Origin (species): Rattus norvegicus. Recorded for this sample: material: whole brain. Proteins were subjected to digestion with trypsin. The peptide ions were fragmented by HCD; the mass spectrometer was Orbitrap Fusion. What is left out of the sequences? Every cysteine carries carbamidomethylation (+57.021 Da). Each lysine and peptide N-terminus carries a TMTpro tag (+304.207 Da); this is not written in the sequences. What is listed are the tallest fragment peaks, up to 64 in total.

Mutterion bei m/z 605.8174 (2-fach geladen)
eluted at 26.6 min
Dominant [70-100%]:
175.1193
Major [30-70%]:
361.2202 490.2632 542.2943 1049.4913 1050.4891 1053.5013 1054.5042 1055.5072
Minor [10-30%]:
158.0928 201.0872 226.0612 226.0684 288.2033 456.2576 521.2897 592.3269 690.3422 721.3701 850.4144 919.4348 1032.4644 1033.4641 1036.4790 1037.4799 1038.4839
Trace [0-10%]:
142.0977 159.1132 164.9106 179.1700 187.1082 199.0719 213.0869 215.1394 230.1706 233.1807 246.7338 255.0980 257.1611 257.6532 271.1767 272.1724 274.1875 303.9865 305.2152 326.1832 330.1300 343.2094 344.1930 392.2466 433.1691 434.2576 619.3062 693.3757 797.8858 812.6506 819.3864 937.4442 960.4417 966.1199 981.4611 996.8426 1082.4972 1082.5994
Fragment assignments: 175.1193 (y1 +R), 274.1875 (y2 +V), 361.2202 (y3 +S), 490.2632 (y4 +E), 619.3062 (y5 +E), 690.3422 (y6 +A), 819.3864 (y7 +E), 392.2466 (b1 +S), 521.2897 (b2 +E), 592.3269 (b3 +A), 721.3701 (b4 +E), 850.4144 (b5 +E), 937.4442 (b6 +S), 158.0928 (y1-NH3), 257.1611 (y2-NH3), 343.2094 (y3-H2O), 344.1930 (y3-NH3), 919.4348 (b6-H2O), 693.3757 (a4), 159.1132 (int(SV-CO)), 187.1082 (int(SV)), 201.0872 (int(EA)), 330.1300 (int(EAE)), 305.2152 (intact tag)
Proposed sequence: SEAEESVR, confident, 99%
PTMs: only the fixed ones | Formula: C43[13C]7H84N12[15N]2O20 | Intensity explained: 45% | Bond coverage: 7 of 7 | Measured neutral mass: 1209.620 Da | Order taken from the database: none